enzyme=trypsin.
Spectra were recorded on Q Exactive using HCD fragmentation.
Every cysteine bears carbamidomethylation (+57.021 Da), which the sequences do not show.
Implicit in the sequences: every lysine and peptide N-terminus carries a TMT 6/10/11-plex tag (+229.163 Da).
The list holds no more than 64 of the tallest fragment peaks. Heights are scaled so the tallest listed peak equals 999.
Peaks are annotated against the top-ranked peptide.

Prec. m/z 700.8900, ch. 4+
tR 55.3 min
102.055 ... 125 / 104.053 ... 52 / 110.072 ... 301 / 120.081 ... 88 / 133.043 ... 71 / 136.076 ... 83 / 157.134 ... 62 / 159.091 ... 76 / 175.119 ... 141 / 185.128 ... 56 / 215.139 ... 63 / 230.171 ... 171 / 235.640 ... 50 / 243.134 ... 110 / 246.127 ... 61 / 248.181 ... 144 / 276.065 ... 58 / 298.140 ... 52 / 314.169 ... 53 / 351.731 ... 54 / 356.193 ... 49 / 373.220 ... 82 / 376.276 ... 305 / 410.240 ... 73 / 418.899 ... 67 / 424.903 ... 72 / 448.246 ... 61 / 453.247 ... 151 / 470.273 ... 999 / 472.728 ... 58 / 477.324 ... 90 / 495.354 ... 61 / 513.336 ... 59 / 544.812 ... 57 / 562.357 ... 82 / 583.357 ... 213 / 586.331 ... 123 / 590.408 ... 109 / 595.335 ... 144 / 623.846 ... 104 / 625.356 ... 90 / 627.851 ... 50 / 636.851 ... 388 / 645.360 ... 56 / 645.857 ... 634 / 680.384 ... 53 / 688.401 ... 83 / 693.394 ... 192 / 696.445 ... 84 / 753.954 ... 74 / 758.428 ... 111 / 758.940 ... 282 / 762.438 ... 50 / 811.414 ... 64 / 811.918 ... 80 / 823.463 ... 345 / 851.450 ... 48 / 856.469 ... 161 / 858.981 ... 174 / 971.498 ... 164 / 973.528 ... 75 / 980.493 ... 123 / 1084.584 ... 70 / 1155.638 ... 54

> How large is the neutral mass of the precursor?
2799.531 Da, calculated as (m/z − 1.00728) × 4.

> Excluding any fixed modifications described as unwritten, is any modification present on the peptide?
No, none to report.

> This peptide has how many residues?
Residues: 22.

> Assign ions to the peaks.
immonium E (102.055), immonium C(cam) (133.043), internal-AL-CO (157.134), y1 (175.119), internal-AL (185.128), internal-TL (215.139), cleaved tag (230.171), y4++ (235.640), internal-LE (243.134), internal-DC (276.065), internal-LEA (314.169), b2++ (351.731), y3-NH3 (356.193), y3 (373.220), y4-NH3 (453.247), y4 (470.273), b7++ (544.812), y5 (583.357), b8-H2O++ (586.331), b8++ (595.335), b9-H2O++ (636.851), b9++ (645.857), b10-H2O++ (693.394), y6 (696.445), b11++ (758.940), b12++ (823.463), y7 (856.469), b13++ (858.981), y8 (971.498), y9 (1084.584)

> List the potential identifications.
KDGNASGTTLLEALDCILPPTR (99%)